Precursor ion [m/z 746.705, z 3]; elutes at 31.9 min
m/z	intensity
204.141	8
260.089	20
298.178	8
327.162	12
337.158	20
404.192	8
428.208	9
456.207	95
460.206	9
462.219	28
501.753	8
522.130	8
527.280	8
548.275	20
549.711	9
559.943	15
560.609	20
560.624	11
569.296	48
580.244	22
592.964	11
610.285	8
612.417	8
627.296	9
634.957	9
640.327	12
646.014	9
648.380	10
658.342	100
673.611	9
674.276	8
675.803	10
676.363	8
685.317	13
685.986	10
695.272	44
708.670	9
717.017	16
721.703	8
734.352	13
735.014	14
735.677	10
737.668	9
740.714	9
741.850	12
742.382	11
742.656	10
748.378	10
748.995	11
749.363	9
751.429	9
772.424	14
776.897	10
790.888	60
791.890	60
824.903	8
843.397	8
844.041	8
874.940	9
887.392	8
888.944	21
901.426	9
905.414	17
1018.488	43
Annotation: 462.219 y5, 658.342 y7 +PV, 772.424 y15(2+), 337.158 b3 +HQA, 580.244 b5 +DQ, 695.272 b6 +D, 905.414 b8 +PI, 627.296 b11(2+) +KYG, 734.352 b13(2+) +DV, 790.888 b14(2+) +L, 888.944 b16(2+) +PV, 1018.488 b19(2+) +SGD, 640.327 y7-18, 887.392 b8-18, 675.803 b12-18(2+), 740.714 precursor-18(3+), 260.089 internal SGD, 456.207 internal PVSGD, 569.296 internal PVSGDL
Interpretation: HQADQDPIKYGDVLPVSGDLA
Certainty: fairly confident, 90%
Alternative assignments: none in contention
Modifications: none
Elemental formula: C98H152N26O34
Backbone bonds with an ion: 9 of 20
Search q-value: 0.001
From protein: Late embryogenesis abundant protein D-34-like (LOC101515330, A0A1S2XYX3)
Position in protein: 9-29
Protein's organism: Cicer arietinum

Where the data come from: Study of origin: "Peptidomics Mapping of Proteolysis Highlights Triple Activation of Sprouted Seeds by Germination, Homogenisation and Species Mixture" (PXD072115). The study examines how germination, homogenisation of sprouts and co-incubation of homogenates from different species enhance proteolysis of seed proteins. Peptides released from chickpea, lentil, mung bean and broccoli were profiled in soaked seeds, sprouted seeds, and homogenised sprouts incubated alone or mixed with other species. The data come from timsTOF Pro.